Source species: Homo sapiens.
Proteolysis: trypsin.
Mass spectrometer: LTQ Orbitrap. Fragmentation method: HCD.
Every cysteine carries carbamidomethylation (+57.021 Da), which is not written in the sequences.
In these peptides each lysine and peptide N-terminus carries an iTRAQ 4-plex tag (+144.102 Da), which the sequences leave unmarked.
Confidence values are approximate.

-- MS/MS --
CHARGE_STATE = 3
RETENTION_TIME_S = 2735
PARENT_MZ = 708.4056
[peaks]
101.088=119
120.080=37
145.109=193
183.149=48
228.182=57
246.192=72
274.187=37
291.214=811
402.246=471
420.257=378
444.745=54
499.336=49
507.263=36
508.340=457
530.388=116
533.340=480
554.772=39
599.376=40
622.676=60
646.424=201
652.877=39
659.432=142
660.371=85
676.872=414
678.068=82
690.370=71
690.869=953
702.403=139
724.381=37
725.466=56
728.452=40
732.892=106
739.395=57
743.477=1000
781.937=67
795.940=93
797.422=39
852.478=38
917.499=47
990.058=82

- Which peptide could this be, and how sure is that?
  {"LKECCEKPLLEK": 0.99}

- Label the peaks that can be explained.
  145.109 tag ion; 274.187 y1-NH3; 291.214 y1; 402.246 y2-H2O; 420.257 y2; 499.336 y6-H2O^2; 508.340 y6^2; 530.388 b2; 533.340 y3; 554.772 b6^2; 622.676 y11^3; 646.424 y4; 652.877 y8^2; 659.432 b3; 690.869 b7^2; 702.403 parent-H2O^3; 724.381 y9-NH3^2; 725.466 y5-H2O; 732.892 y9^2; 739.395 b8^2; 743.477 y5; 795.940 b9^2; 852.478 b10^2